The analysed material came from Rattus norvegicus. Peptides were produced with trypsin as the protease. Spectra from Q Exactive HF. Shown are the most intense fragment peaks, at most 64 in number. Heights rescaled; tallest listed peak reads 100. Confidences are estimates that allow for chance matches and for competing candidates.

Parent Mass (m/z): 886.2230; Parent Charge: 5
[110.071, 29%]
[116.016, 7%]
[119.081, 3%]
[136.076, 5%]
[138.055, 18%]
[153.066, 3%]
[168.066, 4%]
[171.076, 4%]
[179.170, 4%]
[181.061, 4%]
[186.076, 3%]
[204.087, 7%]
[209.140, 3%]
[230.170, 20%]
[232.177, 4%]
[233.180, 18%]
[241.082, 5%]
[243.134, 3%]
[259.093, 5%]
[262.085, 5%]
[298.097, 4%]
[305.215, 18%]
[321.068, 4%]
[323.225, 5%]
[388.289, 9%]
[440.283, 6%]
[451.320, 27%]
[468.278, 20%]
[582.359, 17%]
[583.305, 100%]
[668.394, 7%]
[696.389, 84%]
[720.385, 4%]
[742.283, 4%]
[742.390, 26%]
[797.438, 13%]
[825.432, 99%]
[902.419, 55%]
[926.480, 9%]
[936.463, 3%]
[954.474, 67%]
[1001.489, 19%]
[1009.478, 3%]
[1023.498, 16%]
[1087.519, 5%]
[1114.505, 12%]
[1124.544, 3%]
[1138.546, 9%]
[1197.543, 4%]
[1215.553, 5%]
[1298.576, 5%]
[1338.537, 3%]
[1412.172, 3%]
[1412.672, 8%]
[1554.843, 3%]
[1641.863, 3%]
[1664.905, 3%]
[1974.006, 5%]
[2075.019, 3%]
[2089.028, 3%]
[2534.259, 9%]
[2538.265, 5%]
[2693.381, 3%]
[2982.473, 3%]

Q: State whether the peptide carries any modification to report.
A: Yes, this peptide has a TMTpro tag on the N-terminus, carbamidomethylation on C6, carbamidomethylation on C8, a TMTpro tag on K14, a TMTpro tag on K17, carbamidomethylation on C20, carbamidomethylation on C23, carbamidomethylation on C24 and a TMTpro tag on K26.

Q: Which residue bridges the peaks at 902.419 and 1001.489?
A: Here the gap is 99.070, a match for valine (V) with its residue mass of 99.068.

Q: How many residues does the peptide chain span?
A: Peptide length = 26 residues.

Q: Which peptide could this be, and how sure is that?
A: (tmtpro)-YDLEEC(cam)TC(cam)ASSDGK(tmtpro)DDK(tmtpro)ELC(cam)HVC(cam)C(cam)MK(tmtpro) (0.99)

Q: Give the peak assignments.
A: {"y1": 451.320, "y2": 582.359, "y3": 742.390, "y4": 902.419, "y5": 1001.489, "y6": 1138.546, "y7": 1298.576, "b1": 468.278, "b2": 583.305, "b3": 696.389, "b4": 825.432, "b5": 954.474, "b6": 1114.505, "b7": 1215.553, "b7-H2O": 1197.543, "a1": 440.283, "a3": 668.394, "a4": 797.438, "a5": 926.480, "int EE-H2O": 241.082, "int LE": 243.134, "int EE": 259.093, "int C(cam)T": 262.085, "int C(cam)H": 298.097, "int C(cam)C(cam)": 321.068, "int DGK(tmtpro)D": 720.385, "imm(H)": 110.071, "imm(Y)": 136.076, "cleaved tag": 305.215}

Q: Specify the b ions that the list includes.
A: b1, b2, b3, b4, b5, b6 and b7.

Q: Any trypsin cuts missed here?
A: The enzyme failed to cut after K14 and K17, giving a count of 2.

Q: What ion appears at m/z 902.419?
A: The signal at m/z 902.419 corresponds to y4, namely the last 4 residues (CCMK), charge 1+.